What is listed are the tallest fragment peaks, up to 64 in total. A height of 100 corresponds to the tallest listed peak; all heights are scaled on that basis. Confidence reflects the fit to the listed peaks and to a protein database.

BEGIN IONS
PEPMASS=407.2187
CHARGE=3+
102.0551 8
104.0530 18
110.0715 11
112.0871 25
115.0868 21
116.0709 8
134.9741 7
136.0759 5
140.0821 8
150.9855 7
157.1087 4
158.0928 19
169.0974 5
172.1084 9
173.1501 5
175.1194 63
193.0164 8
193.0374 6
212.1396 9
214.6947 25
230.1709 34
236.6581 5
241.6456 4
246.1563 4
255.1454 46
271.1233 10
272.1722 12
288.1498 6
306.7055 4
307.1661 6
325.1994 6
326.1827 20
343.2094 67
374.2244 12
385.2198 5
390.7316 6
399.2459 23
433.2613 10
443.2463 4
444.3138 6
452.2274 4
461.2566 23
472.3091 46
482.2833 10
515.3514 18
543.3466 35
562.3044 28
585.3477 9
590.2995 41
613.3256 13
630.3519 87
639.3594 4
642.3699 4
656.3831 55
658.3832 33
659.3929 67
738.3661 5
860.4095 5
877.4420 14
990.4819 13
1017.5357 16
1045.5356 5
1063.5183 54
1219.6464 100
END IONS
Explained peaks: y1 175.1194 | y2 246.1563 | y3 343.2094 | y3^2 172.1084 | y5 630.3519 | y8^2 452.2274 | b2 374.2244 | b3 461.2566 | b4 590.2995 | b6 877.4420 | b8 1045.5356 | y1-18 157.1087 | y1-17 158.0928 | y3-18 325.1994 | y3-17 326.1827 | y4-17 482.2833 | y4-17^2 241.6456 | y5-17 613.3256 | y5-17^2 307.1661 | b3-18 443.2463 | b6-17 860.4095 | a3 433.2613 | a4 562.3044 | a8 1017.5357 | precursor 1219.6464 | Imm-E 102.0551 | Imm-M 104.0530 | Imm-R-17 112.0871 | whole tag 230.1709
Proposed peptide: (tmt)-SGSEMRPAR (confidence 0.99)
Modified residues: a TMT 6/10/11-plex tag on the N-terminus | Molecular formula: C46[13C]4H87N16[15N]O16S | Monoisotopic mass: 1218.6342 Da | Bond coverage: 7 of 8 | Source protein: Sorbin and SH3 domain-containing protein 1 (SORBS1, Q9BX66) | Position in protein: 791-799 | Protein's organism: Homo sapiens

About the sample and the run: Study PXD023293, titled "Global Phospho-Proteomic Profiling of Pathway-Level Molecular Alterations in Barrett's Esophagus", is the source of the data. The material is from Homo sapiens. Recorded for this sample: material: esophageal biopsy; multiplexed: Barrett's esophagus, paired adjacent normal and non-Barrett's control biopsies. The digestion used trypsin. Note that the instrument was Q Exactive HF-X. These are deconvoluted peaks, so an ion of higher charge, the precursor included, can appear at its 1+ m/z.